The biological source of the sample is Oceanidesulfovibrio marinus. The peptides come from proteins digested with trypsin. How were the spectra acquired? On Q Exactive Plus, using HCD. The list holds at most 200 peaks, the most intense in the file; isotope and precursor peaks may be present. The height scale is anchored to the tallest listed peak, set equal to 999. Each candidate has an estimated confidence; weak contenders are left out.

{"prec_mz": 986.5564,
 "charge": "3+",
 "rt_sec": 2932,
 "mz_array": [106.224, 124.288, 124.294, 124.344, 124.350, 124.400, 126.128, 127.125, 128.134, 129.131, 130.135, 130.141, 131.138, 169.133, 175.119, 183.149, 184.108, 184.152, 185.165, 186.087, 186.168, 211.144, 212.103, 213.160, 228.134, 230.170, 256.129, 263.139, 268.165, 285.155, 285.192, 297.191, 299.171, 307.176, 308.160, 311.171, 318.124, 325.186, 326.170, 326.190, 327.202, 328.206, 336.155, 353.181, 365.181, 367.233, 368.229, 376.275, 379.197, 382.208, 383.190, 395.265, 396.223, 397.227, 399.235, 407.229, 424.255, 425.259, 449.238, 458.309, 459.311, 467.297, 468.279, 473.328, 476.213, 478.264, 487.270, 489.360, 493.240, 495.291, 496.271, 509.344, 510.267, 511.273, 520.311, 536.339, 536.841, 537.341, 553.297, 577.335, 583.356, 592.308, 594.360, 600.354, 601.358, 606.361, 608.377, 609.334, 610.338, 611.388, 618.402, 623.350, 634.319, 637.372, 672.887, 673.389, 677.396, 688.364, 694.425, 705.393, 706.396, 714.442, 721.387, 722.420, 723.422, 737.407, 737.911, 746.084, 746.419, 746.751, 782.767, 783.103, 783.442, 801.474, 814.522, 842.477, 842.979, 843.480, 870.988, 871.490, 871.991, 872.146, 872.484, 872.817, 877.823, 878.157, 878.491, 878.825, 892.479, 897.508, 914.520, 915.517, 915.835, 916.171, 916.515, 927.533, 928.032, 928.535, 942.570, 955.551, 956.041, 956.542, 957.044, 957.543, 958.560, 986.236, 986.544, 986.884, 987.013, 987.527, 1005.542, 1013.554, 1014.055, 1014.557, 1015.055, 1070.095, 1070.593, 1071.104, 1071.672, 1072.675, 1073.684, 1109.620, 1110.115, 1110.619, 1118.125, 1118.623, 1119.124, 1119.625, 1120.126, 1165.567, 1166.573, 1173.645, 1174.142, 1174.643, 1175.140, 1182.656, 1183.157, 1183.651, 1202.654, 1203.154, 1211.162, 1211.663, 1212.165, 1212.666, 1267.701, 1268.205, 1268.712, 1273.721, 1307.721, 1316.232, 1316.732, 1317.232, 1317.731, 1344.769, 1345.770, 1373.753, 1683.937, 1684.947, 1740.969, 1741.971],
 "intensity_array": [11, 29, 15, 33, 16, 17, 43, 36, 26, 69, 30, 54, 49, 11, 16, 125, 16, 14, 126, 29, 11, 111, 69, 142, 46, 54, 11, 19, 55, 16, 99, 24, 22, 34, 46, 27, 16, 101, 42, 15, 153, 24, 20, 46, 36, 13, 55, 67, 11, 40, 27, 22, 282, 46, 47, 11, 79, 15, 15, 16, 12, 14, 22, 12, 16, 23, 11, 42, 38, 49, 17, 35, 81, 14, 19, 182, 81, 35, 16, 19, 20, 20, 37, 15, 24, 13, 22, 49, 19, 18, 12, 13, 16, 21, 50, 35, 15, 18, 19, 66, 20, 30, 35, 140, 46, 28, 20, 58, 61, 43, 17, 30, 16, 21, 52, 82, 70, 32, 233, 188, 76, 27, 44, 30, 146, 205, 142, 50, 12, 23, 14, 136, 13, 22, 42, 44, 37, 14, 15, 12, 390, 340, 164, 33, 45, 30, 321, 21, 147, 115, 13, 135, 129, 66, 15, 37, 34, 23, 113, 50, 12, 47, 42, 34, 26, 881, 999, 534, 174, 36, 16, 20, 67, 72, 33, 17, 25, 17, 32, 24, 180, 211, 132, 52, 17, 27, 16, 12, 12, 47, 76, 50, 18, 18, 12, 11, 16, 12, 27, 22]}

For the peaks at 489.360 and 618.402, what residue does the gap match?
With a residue mass of 129.043, glutamate (E) matches the gap of 129.042.

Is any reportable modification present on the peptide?
Yes. Modification entry: a TMT 6/10/11-plex tag on K26.

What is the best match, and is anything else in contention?
VINPLGQPIDGLGPIEASDTRPVELK(tmt)
Estimated confidence: 0.99

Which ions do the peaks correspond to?
y_1 = 376.275, y_2 = 489.360, y_3 = 618.402, y_5 = 814.522, y_7 = 1071.672, y_7(2+) = 536.339, y_9 = 1273.721, y_9(2+) = 637.372, y_10 = 1344.769, y_10(2+) = 672.887, y_11(2+) = 737.407, y_13 = 1683.937, y_13(2+) = 842.477, y_14 = 1740.969, y_14(2+) = 870.988, y_15(2+) = 927.533, y_16(2+) = 956.041, y_17(2+) = 1013.554, y_18(2+) = 1070.095, y_19(2+) = 1118.623, y_20(2+) = 1182.656, y_21(2+) = 1211.162, y_22(2+) = 1267.701, y_23(2+) = 1316.232, y_23(3+) = 877.823, y_24(3+) = 915.835, b_2 = 213.160, b_3 = 327.202, b_4 = 424.255, b_6 = 594.360, b_7 = 722.420, y_19-H2O(2+) = 1109.620, y_20-H2O(2+) = 1173.645, y_20-NH3(2+) = 1174.142, y_21-NH3(2+) = 1202.654, y_23-NH3(2+) = 1307.721, b_4-NH3 = 407.229, b_5-NH3 = 520.311, b_6-NH3 = 577.335, b_7-NH3 = 705.393, a_2 = 185.165, a_7 = 694.425, int PL-CO = 183.149, int NP-CO = 184.108, int GQ = 186.087, int PL = 211.144, int NP = 212.103, int IN = 228.134, int PLG = 268.165, int LGQ = 299.171, int INP = 325.186, int PID = 326.170, int NPLG = 382.208, int PIDG = 383.190, int PLGQ = 396.223, int PIDGLG = 553.297, int PLGQPI = 606.361, tag ion = 230.170, reporter ion = 126.128, reporter ion = 127.125, reporter ion = 128.134, reporter ion = 129.131, reporter ion = 130.135, reporter ion = 130.141, reporter ion = 131.138, int PL-CO iso1 = 184.152, a_2 iso1 = 186.168, int INP iso1 = 326.190, b_3 iso1 = 328.206, int PLGQ iso1 = 397.227, b_4 iso1 = 425.259, y_7(2+) iso1 = 536.841, y_7(2+) iso2 = 537.341, y_10(2+) iso1 = 673.389, b_7-NH3 iso1 = 706.396, b_7 iso1 = 723.422, y_11(2+) iso1 = 737.911, y_13(2+) iso1 = 842.979, y_13(2+) iso2 = 843.480, y_14(2+) iso1 = 871.490, y_14(2+) iso2 = 871.991, y_23(3+) iso1 = 878.157, y_23(3+) iso2 = 878.491, y_23(3+) iso3 = 878.825, y_24(3+) iso1 = 916.171, y_15(2+) iso1 = 928.032, y_15(2+) iso2 = 928.535, y_16(2+) iso1 = 956.542, y_16(2+) iso2 = 957.044, y_16(2+) iso3 = 957.543, y_17(2+) iso1 = 1014.055, y_17(2+) iso2 = 1014.557, y_17(2+) iso3 = 1015.055, y_18(2+) iso1 = 1070.593, y_18(2+) iso2 = 1071.104, y_7 iso1 = 1072.675, y_7 iso2 = 1073.684, y_19-H2O(2+) iso1 = 1110.115, y_19-H2O(2+) iso2 = 1110.619, y_19(2+) iso1 = 1119.124, y_19(2+) iso2 = 1119.625, y_19(2+) iso3 = 1120.126, y_20-NH3(2+) iso1 = 1174.643, y_20-NH3(2+) iso2 = 1175.140, y_20(2+) iso1 = 1183.157, y_20(2+) iso2 = 1183.651, y_21-NH3(2+) iso1 = 1203.154, y_21(2+) iso1 = 1211.663, y_21(2+) iso2 = 1212.165, y_21(2+) iso3 = 1212.666, y_22(2+) iso1 = 1268.205, y_22(2+) iso2 = 1268.712, y_23(2+) iso1 = 1316.732, y_23(2+) iso2 = 1317.232, y_23(2+) iso3 = 1317.731, y_10 iso1 = 1345.770, y_13 iso1 = 1684.947, y_14 iso1 = 1741.971